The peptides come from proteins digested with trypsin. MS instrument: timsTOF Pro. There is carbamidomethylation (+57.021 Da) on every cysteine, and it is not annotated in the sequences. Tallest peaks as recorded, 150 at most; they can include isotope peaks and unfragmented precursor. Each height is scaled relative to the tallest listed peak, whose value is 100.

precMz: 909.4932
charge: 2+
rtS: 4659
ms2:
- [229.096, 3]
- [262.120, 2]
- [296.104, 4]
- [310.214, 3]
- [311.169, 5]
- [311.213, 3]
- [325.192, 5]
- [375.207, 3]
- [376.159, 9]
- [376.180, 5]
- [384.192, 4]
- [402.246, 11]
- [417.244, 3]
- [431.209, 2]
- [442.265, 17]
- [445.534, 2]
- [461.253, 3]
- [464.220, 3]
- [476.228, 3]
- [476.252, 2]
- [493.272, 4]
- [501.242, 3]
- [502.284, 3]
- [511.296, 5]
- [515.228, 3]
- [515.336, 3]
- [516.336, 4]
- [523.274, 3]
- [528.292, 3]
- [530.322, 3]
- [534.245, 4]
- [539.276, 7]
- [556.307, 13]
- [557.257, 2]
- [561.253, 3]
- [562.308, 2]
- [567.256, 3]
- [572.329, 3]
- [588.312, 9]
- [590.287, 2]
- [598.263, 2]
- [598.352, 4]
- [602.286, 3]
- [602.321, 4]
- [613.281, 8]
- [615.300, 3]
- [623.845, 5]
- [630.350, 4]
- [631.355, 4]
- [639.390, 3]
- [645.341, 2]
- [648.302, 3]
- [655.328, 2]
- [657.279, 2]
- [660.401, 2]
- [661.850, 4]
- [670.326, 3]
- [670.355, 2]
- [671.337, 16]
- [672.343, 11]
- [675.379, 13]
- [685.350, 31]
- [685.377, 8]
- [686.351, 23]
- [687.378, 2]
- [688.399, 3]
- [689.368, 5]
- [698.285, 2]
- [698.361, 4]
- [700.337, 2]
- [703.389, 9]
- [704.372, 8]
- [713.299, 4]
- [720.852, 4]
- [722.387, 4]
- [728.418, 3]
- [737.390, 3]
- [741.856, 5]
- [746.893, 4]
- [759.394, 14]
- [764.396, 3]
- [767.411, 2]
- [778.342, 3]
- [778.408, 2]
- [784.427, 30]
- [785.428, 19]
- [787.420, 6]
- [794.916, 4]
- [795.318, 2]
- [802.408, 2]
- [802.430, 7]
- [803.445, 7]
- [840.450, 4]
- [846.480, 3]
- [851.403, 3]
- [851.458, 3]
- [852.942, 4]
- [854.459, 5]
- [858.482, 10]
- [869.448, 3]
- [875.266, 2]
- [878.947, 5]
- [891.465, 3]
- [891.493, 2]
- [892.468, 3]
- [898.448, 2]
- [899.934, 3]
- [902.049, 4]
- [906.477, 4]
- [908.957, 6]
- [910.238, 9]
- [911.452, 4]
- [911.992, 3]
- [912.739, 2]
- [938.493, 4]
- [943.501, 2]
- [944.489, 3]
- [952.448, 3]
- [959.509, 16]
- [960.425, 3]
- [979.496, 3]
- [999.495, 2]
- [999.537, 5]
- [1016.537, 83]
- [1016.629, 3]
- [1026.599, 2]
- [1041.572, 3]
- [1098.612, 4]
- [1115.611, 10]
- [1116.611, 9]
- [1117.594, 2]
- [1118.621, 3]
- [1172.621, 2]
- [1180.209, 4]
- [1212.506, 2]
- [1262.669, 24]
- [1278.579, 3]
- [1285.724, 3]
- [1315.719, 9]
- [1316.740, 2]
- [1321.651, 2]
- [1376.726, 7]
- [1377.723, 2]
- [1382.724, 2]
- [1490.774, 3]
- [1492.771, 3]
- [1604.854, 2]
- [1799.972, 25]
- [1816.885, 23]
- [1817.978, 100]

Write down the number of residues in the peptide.
It contains 16 residues.

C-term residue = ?
Arginine, symbol R.

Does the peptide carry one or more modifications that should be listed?
None to report.

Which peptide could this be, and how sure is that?
ITINNFVGTVEDINLR
Probability correct: 99%

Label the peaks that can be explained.
402.246 (y3); 515.336 (y4); 630.350 (y5); 759.394 (y6); 858.482 (y7); 959.509 (y8); 1016.537 (y9); 1115.611 (y10); 1262.669 (y11); 1376.726 (y12); 1490.774 (y13); 852.942 (y15++); 442.265 (b4); 556.307 (b5); 703.389 (b6); 802.430 (b7); 840.450 (y7-H2O); 999.495 (y9-NH3); 310.214 (b3-H2O); 539.276 (b5-NH3); 685.377 (b6-H2O); 784.427 (b7-H2O); 943.501 (b9-NH3); 1041.572 (b10-H2O); 675.379 (a6); 1817.978 (parent); 376.159 (internal NNF); 785.428 (b7-H2O 13C); 1116.611 (y10 13C); 1377.723 (y12 13C)

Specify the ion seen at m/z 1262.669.
m/z 1262.669, ion y11, the last 11 residues (FVGTVEDINLR), charge 1+.

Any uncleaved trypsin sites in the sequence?
No site was missed.

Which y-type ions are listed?
y3, y4, y5, y6, y7, y8, y9, y10, y11, y12, y13 and y15.

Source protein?
Mechanosensitive ion channel (SAMN05444388_10437, A0A1M5M3Q8), residues 123 to 138.